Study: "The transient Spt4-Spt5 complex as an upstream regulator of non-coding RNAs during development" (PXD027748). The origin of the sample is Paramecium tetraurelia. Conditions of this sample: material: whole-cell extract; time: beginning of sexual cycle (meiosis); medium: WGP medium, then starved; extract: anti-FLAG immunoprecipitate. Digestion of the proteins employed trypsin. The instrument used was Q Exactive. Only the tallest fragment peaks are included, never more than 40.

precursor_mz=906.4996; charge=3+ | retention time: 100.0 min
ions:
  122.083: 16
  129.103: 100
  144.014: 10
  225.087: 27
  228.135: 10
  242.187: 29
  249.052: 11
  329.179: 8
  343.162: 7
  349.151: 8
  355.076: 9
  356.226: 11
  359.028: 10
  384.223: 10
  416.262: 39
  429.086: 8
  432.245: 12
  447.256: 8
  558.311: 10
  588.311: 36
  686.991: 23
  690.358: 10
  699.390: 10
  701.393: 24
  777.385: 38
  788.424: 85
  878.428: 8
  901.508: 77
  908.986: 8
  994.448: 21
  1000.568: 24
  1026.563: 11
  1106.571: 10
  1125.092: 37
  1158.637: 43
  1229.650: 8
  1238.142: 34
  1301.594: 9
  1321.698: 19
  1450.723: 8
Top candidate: LKNISQLNDIKEYGTVISIGDGIAR
Confidence: 50%
Could also be: IKNISQLNDIKEYGTVISIGDGIAR [50%]
The I/L forms fit the peaks equally well.
Neutral mass: 2716.477 Da
Fragment assignments for the leading candidate: y8+ at 788.424; y9+ at 901.508; y12+ at 1158.637; y4+ at 416.262; y21++ at 1125.092; y6+ at 588.311; b2+ at 242.187; y7+ at 701.393; y10+ at 1000.568; y13+ at 1321.698; b9+ at 1026.563; b3+ at 356.226; NI internal at 228.135; b16++ at 908.986; ISQ internal at 329.179; y23-H2O++ at 1229.650; b8-H2O++ at 447.256; LND internal at 343.162